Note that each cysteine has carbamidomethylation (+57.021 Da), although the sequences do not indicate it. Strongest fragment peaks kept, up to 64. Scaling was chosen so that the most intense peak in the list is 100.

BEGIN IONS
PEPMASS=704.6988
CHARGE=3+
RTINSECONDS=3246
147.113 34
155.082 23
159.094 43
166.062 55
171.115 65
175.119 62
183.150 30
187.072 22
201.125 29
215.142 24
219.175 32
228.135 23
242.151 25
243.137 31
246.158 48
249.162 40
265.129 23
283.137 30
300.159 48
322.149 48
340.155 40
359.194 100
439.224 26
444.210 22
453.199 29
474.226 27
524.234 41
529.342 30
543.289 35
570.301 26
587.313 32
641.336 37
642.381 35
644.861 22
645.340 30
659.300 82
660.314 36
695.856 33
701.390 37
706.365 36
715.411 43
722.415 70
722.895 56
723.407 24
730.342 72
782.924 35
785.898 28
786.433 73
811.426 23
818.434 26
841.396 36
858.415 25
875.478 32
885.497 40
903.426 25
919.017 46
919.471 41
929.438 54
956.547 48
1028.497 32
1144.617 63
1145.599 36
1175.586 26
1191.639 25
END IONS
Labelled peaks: 147.113: y1, 359.194: y3, 474.226: y4, 659.300: y7, 730.342: y8, 858.415: y9, 929.438: y10, 1028.497: y11, 1175.586: y12, 785.898: y17^2, 171.115: b2, 300.159: b3, 919.471: b10-H2O, 242.151: AGL internal
Proposed peptide: GLELEPGAGLFVAQAGGADPDK
Confidence in the match: secure
Other candidates: none in contention
Modified residues: none; Calculated monoisotopic mass: 2111.0535 Da; Precursor error: +10.0 ppm; Intensity explained: 27%; Backbone bonds with an ion: 12 of 21; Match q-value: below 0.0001; Protein: Collagen alpha-1(XVIII) chain (COL18A1, P39060); Position in protein: 609-630; Taxon: Homo sapiens; Neutral mass: 2111.075 Da; Order taken from the database: G1-L2, L4-E5, P6-L10, G16-A18, P20-D21

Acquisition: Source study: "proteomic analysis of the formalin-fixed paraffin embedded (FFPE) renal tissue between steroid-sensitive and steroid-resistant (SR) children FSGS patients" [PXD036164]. Taxon: Homo sapiens. The peptides come from proteins digested with trypsin. Fragmentation was carried out by HCD, with Q Exactive HF as the instrument.